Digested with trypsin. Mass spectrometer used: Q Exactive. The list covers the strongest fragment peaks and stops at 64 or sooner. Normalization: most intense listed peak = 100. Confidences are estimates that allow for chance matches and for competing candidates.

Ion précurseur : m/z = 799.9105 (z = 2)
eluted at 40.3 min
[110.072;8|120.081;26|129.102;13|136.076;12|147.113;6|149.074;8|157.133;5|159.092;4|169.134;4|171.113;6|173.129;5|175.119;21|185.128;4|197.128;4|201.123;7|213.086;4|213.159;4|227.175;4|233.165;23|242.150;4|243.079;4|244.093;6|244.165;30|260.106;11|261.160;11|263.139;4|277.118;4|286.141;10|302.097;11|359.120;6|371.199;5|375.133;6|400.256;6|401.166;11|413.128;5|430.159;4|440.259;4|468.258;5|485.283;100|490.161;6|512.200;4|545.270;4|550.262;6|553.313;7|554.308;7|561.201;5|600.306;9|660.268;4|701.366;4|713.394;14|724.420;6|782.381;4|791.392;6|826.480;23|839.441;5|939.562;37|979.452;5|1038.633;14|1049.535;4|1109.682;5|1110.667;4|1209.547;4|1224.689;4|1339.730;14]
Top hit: MQDDAVIILDPVNR
ID confidence: 99%
Not ruled out: -
Chemical formula: C68H115N19O23S
Monoisotopic mass: 1597.8134 Da
Precursor mass error: -4.3 ppm
Share of listed intensity explained: 59%
Bonds covered: 10 of 13
Measured neutral mass: 1597.806 Da
Fragment matches:
169.134	int(PV-CO)
171.113	int(AV)
175.119	y1
197.128	int(PV)
213.086	int(DP)
213.159	int(VI)
227.175	int(II)
243.079	b2-NH3
244.093	int(QD)
260.106	b2
286.141	int(DAV)
302.097	int(DDA)
359.120	int(QDD)
371.199	y3-NH3
375.133	b3
401.166	int(DDAV)
430.159	int(QDDA)
468.258	y4-NH3
485.283	y4
490.161	b4
561.201	b5
600.306	y5
660.268	b6
713.394	y6
791.392	precursor-NH3 2+
826.480	y7
939.562	y8
1038.633	y9
1109.682	y10
1224.689	y11
1339.730	y12